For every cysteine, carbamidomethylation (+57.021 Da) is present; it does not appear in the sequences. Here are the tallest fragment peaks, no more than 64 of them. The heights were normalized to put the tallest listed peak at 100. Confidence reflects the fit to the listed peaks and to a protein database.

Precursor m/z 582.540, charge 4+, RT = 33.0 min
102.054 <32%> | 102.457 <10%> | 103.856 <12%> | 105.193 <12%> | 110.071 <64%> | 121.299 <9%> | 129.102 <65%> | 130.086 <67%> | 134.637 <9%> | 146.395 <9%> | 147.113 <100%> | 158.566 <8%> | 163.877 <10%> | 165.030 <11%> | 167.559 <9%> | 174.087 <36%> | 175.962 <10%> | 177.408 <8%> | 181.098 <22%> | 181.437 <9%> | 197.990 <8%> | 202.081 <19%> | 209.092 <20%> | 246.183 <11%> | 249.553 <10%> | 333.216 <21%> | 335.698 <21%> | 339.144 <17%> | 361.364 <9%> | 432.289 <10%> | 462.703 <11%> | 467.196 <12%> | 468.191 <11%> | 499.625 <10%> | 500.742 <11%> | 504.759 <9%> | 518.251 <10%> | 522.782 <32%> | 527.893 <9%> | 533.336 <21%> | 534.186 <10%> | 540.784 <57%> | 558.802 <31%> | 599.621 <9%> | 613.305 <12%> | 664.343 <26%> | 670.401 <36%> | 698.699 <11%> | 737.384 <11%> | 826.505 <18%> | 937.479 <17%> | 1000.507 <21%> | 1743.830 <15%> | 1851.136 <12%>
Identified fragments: y1 (147.113), y1-NH3 (130.086), y1-H2O (129.102), imm. H (110.071), a2 (174.087), y6 (670.401), imm. E (102.054), y12++ (664.343), y6++ (335.698), y5 (533.336), y3 (333.216), b2 (202.081), b3 (339.144), b10++ (613.305), b8++ (500.742), y2 (246.183), y4 (432.289)
Likeliest peptide: NSHCVRFVPQEM(ox)GVHTVSVK
Assignment confidence: very strong
Modified residues: oxidation on M12
Elemental formula: C99H159N31O30S2
Taxon: Homo sapiens
Order not fixed by the main ion series: N1-S2, C4-V8, P9-Q10, E11-V14

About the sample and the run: Sampled organism(s): Homo sapiens. Proteins were digested with trypsin. Precursors were fragmented using HCD.